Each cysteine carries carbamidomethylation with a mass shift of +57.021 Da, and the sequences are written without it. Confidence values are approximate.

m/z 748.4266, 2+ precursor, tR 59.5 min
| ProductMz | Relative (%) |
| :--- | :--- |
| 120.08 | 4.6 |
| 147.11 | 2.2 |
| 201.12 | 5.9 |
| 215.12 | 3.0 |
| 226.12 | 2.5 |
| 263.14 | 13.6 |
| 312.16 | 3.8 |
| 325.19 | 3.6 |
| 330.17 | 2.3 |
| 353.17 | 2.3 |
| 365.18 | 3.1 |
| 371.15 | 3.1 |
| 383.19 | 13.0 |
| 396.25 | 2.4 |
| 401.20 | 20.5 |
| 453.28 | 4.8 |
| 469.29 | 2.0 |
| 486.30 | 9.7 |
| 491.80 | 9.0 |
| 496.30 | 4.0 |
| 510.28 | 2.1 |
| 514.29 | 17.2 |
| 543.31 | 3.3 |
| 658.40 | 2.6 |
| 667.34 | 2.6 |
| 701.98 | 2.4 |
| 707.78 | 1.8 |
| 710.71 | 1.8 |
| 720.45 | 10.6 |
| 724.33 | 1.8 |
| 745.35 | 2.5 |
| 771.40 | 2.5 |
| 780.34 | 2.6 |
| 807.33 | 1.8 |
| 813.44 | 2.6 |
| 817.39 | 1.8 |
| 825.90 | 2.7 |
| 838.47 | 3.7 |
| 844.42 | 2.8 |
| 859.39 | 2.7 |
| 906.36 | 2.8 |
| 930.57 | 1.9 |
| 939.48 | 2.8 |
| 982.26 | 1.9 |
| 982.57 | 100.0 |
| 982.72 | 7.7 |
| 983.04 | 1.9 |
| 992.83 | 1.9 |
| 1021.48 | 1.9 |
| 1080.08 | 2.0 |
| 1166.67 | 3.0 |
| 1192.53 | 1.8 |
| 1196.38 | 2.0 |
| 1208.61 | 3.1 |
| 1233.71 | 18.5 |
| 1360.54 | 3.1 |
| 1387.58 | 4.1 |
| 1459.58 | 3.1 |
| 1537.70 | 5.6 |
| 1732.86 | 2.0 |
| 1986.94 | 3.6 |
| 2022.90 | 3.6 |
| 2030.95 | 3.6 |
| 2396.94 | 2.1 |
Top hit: ELSAIPQVKPVAPF
Conf.: 60%
Lower-ranked matches: anything else, probability 40%
Peak labels: Imm-F at 120.08, int LS at 201.12, int PQ at 226.12, y2 at 263.14, b3-H2O at 312.16, int PQV at 325.19, b3 at 330.17, b4-H2O at 383.19, b4 at 401.20, int PQVK at 453.28, a5 at 486.30, y9^2 at 491.80, b5 at 514.29, y6 at 658.40, b8 at 838.47, y9 at 982.57, b12 at 1233.71

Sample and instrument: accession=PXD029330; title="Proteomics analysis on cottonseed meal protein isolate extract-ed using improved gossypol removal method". The sample was obtained from Gossypium hirsutum. Recorded for this sample: material: cottonseed meal protein isolate; treatment: gossypol removal (phosphoric acid in ethanol). The proteins had been digested by trypsin. These spectra were measured on TripleTOF 6600.